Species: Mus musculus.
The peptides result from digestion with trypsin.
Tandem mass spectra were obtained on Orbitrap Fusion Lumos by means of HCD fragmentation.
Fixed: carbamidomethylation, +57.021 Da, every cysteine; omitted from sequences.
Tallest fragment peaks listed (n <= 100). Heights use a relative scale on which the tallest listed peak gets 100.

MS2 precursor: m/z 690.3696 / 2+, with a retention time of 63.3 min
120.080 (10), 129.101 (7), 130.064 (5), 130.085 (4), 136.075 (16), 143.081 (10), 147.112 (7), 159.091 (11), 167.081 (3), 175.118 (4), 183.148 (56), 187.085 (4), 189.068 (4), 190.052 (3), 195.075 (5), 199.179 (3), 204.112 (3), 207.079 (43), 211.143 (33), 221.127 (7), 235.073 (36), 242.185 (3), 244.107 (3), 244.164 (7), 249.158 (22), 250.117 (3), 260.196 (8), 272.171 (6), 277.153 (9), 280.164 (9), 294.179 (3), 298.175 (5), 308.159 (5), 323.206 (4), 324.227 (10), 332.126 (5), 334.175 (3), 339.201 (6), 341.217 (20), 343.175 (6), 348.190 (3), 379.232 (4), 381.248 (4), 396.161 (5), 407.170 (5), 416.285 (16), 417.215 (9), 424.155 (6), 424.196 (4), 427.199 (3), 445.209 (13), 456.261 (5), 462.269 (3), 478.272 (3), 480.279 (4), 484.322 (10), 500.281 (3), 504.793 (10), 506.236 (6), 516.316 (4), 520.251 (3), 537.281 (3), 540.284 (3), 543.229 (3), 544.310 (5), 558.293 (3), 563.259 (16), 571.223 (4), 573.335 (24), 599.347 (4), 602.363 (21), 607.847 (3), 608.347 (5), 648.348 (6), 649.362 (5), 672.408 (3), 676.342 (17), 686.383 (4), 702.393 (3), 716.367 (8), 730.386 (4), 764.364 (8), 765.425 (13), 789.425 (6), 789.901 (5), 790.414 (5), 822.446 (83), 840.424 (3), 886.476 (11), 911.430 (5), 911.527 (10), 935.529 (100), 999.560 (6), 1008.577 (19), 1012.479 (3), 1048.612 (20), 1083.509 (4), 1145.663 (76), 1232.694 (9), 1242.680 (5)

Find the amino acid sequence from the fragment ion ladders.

The neutral mass calculated from the precursor m/z 690.3696 and charge 2+ is 1378.725 Da.

y ions read from the C-terminal end; the starting point is water plus a proton (19.018):
y1 147.112: +128.094 = K
y2 260.196: +113.084 = L/I
y(n) 416.285: +156.089 = a gap, perhaps R, or G + V
y(n) 602.363: +186.078 = W
y(n) 765.425: +163.062 = Y
y(n) 822.446: +57.021 = G
y(n) 935.529: +113.083 = L/I
y(n) 1048.612: +113.083 = L/I
y(n) 1145.663: +97.051 = P
y(n) 1232.694: +87.031 = S
From the final y ion to the full peptide (MH+): 147.04 = M(+15.99)

For the b series, read from the N-terminus and start from a proton (1.007):
b2 235.073: +234.066 = a gap, perhaps M(+15.99) + S
b3 332.126: +97.053 = P
b4 445.209: +113.083 = L/I
b5 558.293: +113.084 = L/I

What the steps support is M(+15.99)SPLLGYW<156.089>LK; they leave the rest open. I and L are not distinguished.

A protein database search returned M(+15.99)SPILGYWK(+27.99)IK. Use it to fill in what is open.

156.089 Da is K(+27.99), whose residues add up to 156.090.
Total: 1378.732 Da calculated, 1378.725 Da from the precursor.

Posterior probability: 0.90
Marked peaks: 129.101: y(1)-H2O, 130.085: y(1)-NH3, 136.075: Y immonium, 147.112: y(1), 159.091: W immonium, 183.148: int(PI-CO), 207.079: a(2), 211.143: int(PI), 235.073: b(2), 242.185: y(2)-H2O, 260.196: y(2), 280.164: int(SPI-H2O), 298.175: int(SPI), 324.227: int(PIL), 332.126: b(3), 334.175: int(LGY), 343.175: int(WK(+27.99)), 381.248: int(PILG), 407.170: int(GYW), 416.285: y(3), 417.215: a(4), 427.199: b(4)-H2O, 445.209: b(4), 456.261: int(WK(+27.99)I), 506.236: int(YWK(+27.99)), 520.251: int(LGYW), 540.284: b(5)-H2O, 544.310: int(PILGY), 558.293: b(5), 563.259: int(GYWK(+27.99)), 573.335: y(9)++, 602.363: y(4), 607.847: y(10)-H2O++, 608.347: y(10)-H2O++ 13C, 730.386: int(PILGYW), 765.425: y(5), 822.446: y(6), 935.529: y(7), 1048.612: y(8), 1145.663: y(9), 1232.694: y(10)